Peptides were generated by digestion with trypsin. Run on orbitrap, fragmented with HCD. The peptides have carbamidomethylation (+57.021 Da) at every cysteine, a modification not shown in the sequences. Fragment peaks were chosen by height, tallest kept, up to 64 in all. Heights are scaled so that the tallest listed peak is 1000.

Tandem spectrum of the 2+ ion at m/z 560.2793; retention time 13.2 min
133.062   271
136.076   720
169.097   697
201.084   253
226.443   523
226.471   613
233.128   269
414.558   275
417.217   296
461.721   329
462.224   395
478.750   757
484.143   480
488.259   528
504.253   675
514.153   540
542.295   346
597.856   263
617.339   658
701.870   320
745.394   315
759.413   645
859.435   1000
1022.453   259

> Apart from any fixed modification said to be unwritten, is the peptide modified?
Nope.

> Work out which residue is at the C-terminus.
Arginine [R].

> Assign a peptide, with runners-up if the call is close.
YPNQLSGGQR - almost certain, 99%

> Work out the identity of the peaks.
136.076: imm Y, 233.128: a2, 417.217: y4, 478.750: y9 2+, 504.253: y5, 617.339: y6, 745.394: y7, 859.435: y8

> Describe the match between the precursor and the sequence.
The calculated value is m/z 560.2807, and the resulting error is -2.5 ppm.

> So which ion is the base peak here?
The peak at m/z 859.435 is the ion y8, which here means the last 8 residues (NQLSGGQR), charge 1+.

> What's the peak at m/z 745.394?
Peak m/z 745.394 -> y7: the last 7 residues (QLSGGQR), charge 1+.

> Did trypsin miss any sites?
No, none.